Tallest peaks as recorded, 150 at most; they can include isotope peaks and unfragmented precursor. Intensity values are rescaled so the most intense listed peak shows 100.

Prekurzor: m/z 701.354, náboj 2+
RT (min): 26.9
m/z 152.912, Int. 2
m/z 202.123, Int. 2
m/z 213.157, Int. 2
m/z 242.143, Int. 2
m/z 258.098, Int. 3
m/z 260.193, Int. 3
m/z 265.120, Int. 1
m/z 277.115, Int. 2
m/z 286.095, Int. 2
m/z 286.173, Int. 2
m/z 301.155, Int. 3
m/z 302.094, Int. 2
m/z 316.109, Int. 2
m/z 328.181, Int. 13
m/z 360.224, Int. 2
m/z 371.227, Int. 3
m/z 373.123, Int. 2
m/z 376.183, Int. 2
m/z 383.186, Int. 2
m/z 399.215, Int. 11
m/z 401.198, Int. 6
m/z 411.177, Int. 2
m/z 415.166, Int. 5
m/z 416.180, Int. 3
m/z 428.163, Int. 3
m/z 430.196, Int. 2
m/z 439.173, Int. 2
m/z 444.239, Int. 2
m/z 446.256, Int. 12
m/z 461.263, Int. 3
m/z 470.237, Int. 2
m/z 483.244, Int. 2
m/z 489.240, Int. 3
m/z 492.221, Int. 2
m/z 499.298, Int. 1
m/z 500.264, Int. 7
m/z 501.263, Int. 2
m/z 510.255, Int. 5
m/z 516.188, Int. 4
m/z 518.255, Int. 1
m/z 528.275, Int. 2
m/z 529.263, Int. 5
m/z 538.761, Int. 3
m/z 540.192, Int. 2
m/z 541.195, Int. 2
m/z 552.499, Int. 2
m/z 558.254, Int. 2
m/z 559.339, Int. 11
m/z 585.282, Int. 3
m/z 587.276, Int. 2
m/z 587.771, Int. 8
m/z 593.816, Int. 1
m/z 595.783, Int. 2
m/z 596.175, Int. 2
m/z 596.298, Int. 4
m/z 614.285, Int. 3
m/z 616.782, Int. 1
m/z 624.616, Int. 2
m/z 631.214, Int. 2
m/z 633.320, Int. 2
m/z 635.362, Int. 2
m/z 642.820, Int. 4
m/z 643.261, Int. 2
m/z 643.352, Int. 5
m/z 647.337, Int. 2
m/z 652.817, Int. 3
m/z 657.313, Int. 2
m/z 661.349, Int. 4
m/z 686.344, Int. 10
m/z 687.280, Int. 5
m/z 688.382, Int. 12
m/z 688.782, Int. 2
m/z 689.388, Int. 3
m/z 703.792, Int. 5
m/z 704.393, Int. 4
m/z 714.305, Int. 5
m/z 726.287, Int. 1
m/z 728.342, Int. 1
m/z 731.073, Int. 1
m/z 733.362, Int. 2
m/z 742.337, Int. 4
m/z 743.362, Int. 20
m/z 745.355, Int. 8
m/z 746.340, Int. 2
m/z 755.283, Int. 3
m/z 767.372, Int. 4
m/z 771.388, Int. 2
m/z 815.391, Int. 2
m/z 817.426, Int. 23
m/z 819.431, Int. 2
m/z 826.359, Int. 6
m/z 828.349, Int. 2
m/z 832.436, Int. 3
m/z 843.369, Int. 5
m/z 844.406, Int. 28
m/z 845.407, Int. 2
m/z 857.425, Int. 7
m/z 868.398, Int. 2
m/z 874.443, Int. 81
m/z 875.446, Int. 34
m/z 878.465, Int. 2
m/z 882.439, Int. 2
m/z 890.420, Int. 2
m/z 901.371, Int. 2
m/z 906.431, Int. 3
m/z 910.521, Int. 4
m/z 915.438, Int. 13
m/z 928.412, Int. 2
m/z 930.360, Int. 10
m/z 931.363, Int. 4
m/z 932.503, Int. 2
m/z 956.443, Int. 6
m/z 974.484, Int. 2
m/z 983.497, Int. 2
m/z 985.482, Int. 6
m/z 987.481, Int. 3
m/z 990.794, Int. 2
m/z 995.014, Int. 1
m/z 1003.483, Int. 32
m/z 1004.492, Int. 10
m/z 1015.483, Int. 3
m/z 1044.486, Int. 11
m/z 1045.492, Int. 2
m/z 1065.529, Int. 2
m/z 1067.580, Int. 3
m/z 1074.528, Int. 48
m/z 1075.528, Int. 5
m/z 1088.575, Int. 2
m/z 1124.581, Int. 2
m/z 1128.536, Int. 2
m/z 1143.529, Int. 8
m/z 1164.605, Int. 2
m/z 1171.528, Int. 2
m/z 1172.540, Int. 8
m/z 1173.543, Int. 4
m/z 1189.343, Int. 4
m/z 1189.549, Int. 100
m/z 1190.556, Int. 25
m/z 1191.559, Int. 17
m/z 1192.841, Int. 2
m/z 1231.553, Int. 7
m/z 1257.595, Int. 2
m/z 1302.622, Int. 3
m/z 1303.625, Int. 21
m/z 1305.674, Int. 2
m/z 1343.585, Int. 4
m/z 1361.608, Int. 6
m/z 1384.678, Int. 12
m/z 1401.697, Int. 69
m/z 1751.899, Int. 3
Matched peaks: 260.193 y2, 446.256 y4, 559.339 y5, 688.382 y6, 817.426 y7, 874.443 y8, 1003.483 y9, 1074.528 y10, 1189.549 y11, 1302.622 y12, 213.157 b2, 328.181 b3, 399.215 b4, 585.282 b6, 843.369 b8, 956.443 b9, 371.227 y3-H2O, 857.425 y8-NH3, 985.482 y9-H2O, 529.263 y10-NH3++, 1171.528 y11-H2O, 1172.540 y11-NH3, 642.820 y12-H2O++, 510.255 b5-H2O, 1401.697 p, 316.109 int DAE, 689.388 y6 13C, 875.446 y8 13C, 1004.492 y9 13C, 1075.528 y10 13C, 1173.543 y11-NH3 13C, 1190.556 y11 13C, 1191.559 y11 13C2
Potential peptides:
* VLDAEGEEIGELK: 99%
PTMs: none; Molecular formula: C60H100N14O24; Theoretical neutral mass: 1400.7035 Da; Share of listed intensity explained: 58%; Bond coverage: 10 of 12; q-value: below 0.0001; From protein: DUF6987 domain-containing protein (PDIGIT_LOCUS2175, A0A9W4U4K5); Position in protein: 626-638; Precursor neutral mass: 1400.693 Da; Residues the ladder does not order: G10-E11, L12-K13

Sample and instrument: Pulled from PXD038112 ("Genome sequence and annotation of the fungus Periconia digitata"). The material is from Periconia digitata. Experimental condition: strain: Y3 (CNCM I-4278); material: mycelium. The proteins underwent trypsin digestion. Source instrument: timsTOF Pro.